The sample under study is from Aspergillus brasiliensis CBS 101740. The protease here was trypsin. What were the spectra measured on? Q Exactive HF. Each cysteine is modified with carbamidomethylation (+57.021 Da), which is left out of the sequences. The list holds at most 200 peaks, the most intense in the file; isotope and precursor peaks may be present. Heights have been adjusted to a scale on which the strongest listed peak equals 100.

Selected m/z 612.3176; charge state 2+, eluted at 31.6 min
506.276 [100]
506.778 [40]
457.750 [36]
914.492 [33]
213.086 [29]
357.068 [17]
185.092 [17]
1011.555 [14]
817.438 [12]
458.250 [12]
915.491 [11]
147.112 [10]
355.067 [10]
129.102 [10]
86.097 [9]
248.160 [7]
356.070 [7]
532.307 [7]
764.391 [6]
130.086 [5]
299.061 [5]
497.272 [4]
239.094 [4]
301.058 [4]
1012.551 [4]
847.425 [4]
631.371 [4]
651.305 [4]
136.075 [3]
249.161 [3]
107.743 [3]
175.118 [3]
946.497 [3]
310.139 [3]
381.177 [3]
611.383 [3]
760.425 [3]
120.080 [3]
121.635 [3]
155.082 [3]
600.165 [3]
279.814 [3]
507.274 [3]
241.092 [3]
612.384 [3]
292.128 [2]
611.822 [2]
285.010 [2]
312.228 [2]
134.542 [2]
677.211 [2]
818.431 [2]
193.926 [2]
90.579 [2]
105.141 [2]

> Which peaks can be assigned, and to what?
- y1, 147.112
- y2, 248.160
- y5, 532.307
- y6, 631.371
- y8, 817.438
- y9, 914.492
- y9^2, 457.750
- y10^2, 506.276
- b2, 213.086
- b3, 310.139
- y1-H2O, 129.102
- y1-NH3, 130.086
- y10-H2O^2, 497.272
- b3-H2O, 292.128
- a2, 185.092
- int(PG), 155.082
- int(PPGE), 381.177
- imm. L/I, 86.097
- y9^2 iso1, 458.250
- y10^2 iso1, 506.778
- y9 iso1, 915.491

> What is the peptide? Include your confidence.
* PDPPGEVGNLTK (confident)

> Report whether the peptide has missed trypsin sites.
There are none.